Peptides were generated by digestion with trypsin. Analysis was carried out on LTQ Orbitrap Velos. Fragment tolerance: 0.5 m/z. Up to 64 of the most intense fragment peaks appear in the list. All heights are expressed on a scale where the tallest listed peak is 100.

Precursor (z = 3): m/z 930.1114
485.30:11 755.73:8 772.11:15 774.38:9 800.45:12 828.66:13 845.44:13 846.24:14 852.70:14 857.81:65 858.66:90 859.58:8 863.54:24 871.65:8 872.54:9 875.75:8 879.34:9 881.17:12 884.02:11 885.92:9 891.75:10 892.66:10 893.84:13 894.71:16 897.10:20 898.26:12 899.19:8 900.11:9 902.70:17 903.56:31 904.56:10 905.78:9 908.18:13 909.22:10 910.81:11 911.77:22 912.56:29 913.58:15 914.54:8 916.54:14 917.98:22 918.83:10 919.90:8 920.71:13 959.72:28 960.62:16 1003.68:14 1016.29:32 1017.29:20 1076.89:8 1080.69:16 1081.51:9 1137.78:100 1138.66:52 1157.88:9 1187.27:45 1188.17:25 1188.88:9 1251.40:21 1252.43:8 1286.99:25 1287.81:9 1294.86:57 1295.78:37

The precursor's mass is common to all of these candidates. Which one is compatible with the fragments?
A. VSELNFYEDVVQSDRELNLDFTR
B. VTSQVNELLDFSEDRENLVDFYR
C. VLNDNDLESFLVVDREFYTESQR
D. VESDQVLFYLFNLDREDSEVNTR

Answer: B
Matches (b and y ions) = 4 for A, 12 for B, 3 for C and 3 for D.

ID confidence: 99%
Annotated peaks: 485.30 y3, 772.11 y12^2, 845.44 y13^2, 858.66 b15-H2O^2, 871.65 b8, 959.72 y15^2, 1016.29 y16^2, 1080.69 y17^2, 1137.78 y18^2, 1187.27 y19^2, 1251.40 y20^2, 1294.86 y21^2